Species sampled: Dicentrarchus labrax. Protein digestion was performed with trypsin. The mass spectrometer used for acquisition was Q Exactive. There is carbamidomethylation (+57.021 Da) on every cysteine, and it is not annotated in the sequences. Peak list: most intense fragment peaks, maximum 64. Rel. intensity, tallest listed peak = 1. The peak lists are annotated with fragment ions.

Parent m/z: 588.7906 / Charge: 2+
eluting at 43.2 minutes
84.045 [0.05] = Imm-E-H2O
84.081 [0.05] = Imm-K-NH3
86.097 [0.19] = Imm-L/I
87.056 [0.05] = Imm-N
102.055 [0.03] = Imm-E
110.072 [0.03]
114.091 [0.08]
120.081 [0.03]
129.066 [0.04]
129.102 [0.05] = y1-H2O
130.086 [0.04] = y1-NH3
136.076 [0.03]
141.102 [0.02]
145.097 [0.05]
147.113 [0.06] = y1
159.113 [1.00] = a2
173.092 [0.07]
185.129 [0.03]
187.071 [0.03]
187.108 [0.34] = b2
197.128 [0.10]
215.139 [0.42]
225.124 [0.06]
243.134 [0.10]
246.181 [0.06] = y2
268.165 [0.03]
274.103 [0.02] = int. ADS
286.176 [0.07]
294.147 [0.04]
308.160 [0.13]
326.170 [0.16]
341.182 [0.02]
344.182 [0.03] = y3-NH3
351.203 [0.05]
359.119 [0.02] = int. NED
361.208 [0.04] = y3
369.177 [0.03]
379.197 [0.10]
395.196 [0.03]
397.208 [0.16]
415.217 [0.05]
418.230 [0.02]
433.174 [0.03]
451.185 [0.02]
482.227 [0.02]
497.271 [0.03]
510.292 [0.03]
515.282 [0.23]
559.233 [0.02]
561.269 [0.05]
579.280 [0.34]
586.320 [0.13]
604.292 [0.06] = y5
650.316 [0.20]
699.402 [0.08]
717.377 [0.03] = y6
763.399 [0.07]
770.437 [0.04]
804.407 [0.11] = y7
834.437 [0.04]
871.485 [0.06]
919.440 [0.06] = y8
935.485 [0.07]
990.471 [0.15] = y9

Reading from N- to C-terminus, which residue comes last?
K, lysine.

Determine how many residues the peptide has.
It contains 11 residues.

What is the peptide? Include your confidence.
1. SVADSLNEDVK - very strong, 99%